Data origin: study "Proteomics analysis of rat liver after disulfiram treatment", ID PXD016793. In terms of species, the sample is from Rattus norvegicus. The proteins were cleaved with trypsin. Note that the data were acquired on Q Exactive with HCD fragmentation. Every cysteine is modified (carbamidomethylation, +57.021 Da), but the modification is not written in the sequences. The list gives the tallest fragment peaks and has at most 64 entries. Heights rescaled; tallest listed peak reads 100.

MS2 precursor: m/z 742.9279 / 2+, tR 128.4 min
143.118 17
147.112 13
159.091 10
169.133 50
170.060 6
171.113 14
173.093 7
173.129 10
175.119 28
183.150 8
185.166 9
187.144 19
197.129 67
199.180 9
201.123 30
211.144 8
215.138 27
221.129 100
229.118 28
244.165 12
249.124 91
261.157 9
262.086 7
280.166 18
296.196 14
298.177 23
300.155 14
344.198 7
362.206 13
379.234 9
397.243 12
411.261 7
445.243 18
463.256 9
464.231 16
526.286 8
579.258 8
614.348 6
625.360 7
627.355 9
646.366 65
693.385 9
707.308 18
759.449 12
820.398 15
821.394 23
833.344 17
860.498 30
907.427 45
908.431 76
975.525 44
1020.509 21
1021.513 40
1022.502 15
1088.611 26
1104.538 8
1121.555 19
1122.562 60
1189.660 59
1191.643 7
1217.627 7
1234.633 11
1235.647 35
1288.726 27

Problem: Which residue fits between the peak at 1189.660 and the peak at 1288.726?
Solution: The residue mass of valine (V) is 99.068, which matches the gap of 99.066.

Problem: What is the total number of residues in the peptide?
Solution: Residue count: 13.

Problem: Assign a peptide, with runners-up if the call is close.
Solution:
  VPVTLDTIPVFQR: very high

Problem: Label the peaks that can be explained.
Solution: 197.129 = b2, 646.366 = y5, 1189.660 = y10, 169.133 = a2, 975.525 = y8, 860.498 = y7, 175.119 = y1, 1288.726 = y11, 1088.611 = y9, 298.177 = internal PVT, 280.166 = internal PVT-H2O, 296.196 = b3, 759.449 = y6, 397.243 = b4, 379.234 = b4-H2O, 693.385 = y12^2+, 526.286 = internal PVTLD, 344.198 = internal PVF, 625.360 = b6, 411.261 = internal PVTL

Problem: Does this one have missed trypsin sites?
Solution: None were missed.

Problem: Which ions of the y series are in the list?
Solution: y1, y5, y6, y7, y8, y9, y10, y11 and y12.